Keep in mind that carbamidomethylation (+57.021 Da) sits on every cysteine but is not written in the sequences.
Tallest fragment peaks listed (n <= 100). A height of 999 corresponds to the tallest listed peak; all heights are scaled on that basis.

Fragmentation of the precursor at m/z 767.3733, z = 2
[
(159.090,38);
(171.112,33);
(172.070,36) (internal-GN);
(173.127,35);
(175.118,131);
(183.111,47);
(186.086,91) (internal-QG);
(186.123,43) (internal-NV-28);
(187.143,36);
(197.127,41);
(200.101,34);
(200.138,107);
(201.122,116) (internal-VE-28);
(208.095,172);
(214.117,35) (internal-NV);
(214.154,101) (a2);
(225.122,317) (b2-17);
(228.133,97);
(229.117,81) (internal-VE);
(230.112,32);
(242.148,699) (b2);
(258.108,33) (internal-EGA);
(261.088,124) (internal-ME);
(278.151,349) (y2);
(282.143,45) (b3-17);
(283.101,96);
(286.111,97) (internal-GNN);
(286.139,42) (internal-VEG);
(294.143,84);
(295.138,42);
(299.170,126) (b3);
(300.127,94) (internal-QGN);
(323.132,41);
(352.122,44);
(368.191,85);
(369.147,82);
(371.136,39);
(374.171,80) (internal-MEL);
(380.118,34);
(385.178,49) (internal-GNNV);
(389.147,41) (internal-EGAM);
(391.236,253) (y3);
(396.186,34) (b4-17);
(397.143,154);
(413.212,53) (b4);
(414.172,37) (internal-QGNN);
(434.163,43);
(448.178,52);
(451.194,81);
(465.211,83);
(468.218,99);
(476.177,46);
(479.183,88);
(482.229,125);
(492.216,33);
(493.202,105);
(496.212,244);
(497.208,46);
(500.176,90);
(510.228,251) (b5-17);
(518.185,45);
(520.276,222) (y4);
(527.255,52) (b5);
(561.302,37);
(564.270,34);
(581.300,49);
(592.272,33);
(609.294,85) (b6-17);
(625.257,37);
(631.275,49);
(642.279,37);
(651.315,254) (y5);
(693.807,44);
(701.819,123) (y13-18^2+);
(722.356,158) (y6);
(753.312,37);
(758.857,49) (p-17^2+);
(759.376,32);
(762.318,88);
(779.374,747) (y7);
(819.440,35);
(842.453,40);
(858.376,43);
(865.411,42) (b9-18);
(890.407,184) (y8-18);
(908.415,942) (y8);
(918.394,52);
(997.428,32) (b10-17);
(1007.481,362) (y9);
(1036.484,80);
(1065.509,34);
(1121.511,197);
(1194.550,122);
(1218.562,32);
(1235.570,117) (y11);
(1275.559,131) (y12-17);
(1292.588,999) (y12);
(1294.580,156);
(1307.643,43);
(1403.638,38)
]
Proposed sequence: LQGNNVEGAMELMK - 0.99
PTMs: none
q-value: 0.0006
Observed mass: 1532.732 Da

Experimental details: enzyme=trypsin. Run on Q Exactive, fragmented with HCD.